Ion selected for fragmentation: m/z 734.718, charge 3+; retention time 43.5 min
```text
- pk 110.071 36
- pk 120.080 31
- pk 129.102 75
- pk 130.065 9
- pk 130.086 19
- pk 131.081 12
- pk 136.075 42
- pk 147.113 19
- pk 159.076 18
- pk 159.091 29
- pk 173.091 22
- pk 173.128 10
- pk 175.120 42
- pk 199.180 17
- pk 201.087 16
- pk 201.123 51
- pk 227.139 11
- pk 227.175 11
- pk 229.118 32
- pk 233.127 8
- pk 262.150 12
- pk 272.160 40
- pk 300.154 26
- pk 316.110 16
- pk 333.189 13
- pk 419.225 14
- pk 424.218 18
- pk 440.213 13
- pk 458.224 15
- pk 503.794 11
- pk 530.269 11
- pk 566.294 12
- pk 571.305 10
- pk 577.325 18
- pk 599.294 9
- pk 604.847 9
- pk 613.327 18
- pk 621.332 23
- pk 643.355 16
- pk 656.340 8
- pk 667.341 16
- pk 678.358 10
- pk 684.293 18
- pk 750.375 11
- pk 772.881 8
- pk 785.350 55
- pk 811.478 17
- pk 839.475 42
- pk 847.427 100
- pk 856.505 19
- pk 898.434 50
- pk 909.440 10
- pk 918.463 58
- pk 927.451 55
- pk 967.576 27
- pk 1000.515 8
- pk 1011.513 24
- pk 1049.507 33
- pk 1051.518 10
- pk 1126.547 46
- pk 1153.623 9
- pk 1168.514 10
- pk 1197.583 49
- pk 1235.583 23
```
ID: TTNGRLPVKWMAPEALFDR (99%)
Monoisotopic mass: 2201.1415 Da | Matched intensity: 34% | Cleavages seen: 11 of 18 | Observed mass: 2201.132 Da | Residues the ladder does not order: N3-R5, P7-V8, A15-D18
Assigned peaks:
- 120.080: imm. F
- 159.091: imm. W
- 175.120: y(1)
- 424.218: y(7)²⁺
- 530.269: b(5)
- 577.325: b(10)²⁺
- 621.332: y(5)
- 643.355: b(6)
- 678.358: b(12)²⁺
- 750.375: y(6)
- 811.478: a(8)
- 839.475: b(8)
- 847.427: y(7)
- 918.463: y(8)
- 967.576: b(9)
- 1000.515: y(17)²⁺
- 1049.507: y(9)
- 1235.583: y(10)

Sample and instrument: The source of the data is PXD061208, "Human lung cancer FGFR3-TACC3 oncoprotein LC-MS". This sample is of Homo sapiens origin. RIPA lysis, anti-FLAG M2 bead immunoprecipitation, FASP trypsin digestion; nanoLC (C18, 60 min gradient) on Orbitrap Exploris 480 with FAIMS (-40/-60 V), DDA HCD, label-free. Recorded for this sample: strain: A549; material: cell lysate immunoprecipitate; genotype: FGFR3 overexpression; extract: anti-FLAG immunoprecipitation. Protein cleavage by trypsin. Fragmentation was carried out by HCD, with Orbitrap Exploris 480 as the instrument.